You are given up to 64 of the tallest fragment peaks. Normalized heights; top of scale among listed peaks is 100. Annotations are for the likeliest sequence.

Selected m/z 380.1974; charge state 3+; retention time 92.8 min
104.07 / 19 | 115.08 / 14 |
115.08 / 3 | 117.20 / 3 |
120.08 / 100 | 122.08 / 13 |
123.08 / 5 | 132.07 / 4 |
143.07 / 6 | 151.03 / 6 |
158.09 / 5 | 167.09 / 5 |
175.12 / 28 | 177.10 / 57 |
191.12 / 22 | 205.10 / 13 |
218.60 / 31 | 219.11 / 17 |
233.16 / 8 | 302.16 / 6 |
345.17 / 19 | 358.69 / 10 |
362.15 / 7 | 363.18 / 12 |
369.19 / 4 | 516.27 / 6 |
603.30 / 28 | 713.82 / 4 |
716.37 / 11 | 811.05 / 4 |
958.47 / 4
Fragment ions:
y1 +R: 175.12
y2 +H[Carbamidomethyl]: 369.19
y3 +F: 516.27
y4 +S: 603.30
y4^2: 302.16
y5 +I: 716.37
y5^2: 358.69
b2 +GF: 205.10
y1-17: 158.09
a2: 177.10
int FA-28: 191.12
int FA: 219.11
Imm-F: 120.08
ID: GFAFISFH[Carbamidomethyl]R (90%)
Mods: carbamidomethylation on H8
Calculated monoisotopic mass: 1137.5720 Da
Matched intensity: 65%
Protein match: Eukaryotic translation initiation factor 3 subunit G (EIF3G, O75821)
Protein positions: 281-289
Protein's organism: Homo sapiens
Precursor neutral mass: 1137.570 Da

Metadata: Species of origin: Homo sapiens. Sample details: material: CD4+ T helper cells (TH0 culture); treatment: UV crosslinking; extract: oligo-dT RNA interactome capture eluate, RNase treated. Digestion: trypsin. Fragmentation: HCD; instrument: Q Exactive HF.